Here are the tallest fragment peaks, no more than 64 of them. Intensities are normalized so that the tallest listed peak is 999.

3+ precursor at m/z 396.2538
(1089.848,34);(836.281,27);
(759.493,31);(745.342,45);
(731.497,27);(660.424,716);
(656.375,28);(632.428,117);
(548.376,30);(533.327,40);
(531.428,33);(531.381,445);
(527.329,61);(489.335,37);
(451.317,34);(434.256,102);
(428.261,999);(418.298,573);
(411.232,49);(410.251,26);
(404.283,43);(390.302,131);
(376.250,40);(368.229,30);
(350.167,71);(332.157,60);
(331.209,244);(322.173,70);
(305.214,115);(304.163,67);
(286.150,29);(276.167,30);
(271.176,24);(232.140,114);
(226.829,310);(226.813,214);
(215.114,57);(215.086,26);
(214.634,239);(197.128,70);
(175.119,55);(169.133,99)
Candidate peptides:
* [TMTpro]-ILEVPVGR (confidence 99%)
Mods: a TMTpro tag on the N-terminus
Elemental formula: C48[13C]7H96N12[15N]2O14
Explained intensity: 75%
Cleavages seen: 7 of 7
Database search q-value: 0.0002
Assigned peaks: 175.119 (y1); 232.140 (y2); 331.209 (y3); 428.261 (y4); 214.634 (y4++); 527.329 (y5); 656.375 (y6); 418.298 (b1); 531.381 (b2); 660.424 (b3); 759.493 (b4); 215.114 (y2-NH3); 410.251 (y4-H2O); 411.232 (y4-NH3); 390.302 (a1); 632.428 (a3); 731.497 (a4); 169.133 (int VP-CO); 197.128 (int VP); 305.214 (intact tag)

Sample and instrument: Proteins were cut into peptides with trypsin. Instrument for these spectra: Orbitrap Fusion Lumos.